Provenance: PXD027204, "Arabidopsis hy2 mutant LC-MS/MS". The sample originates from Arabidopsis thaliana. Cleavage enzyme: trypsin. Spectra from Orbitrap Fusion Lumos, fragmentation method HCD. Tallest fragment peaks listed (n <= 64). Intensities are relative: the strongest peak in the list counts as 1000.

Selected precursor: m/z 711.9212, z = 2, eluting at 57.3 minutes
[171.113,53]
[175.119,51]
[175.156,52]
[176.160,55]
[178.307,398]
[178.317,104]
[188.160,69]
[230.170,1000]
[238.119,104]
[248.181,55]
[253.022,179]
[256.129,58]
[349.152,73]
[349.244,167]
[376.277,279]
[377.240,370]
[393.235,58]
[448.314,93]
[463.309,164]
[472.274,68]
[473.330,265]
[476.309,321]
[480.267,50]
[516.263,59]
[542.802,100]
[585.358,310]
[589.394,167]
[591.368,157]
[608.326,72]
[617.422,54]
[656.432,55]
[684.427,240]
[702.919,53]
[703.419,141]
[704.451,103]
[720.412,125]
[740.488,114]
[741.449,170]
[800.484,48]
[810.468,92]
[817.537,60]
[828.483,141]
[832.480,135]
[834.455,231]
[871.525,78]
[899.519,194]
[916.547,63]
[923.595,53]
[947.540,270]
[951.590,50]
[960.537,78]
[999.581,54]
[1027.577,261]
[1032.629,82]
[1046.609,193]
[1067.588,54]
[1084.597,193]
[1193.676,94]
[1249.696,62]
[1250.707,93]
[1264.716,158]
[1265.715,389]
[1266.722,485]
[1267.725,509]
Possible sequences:
1. [+229.1629]-FVLNEQSK[+229.1629], 0.99
PTMs: a TMT 6/10/11-plex tag on the N-terminus and a TMT 6/10/11-plex tag on K8; Error: -0.4 ppm; Explained intensity: 38%; Backbone bonds with an ion: 7 of 7; Order taken from the database: none
Ion assignments:
230.170,cleaved tag
349.244,a1
376.277,y1
377.240,b1
448.314,a2
463.309,y2
476.309,b2
589.394,b3
591.368,y3
702.919,prec-H2O^2+
720.412,y4
832.480,b5
834.455,y5
947.540,y6
960.537,b6
1046.609,y7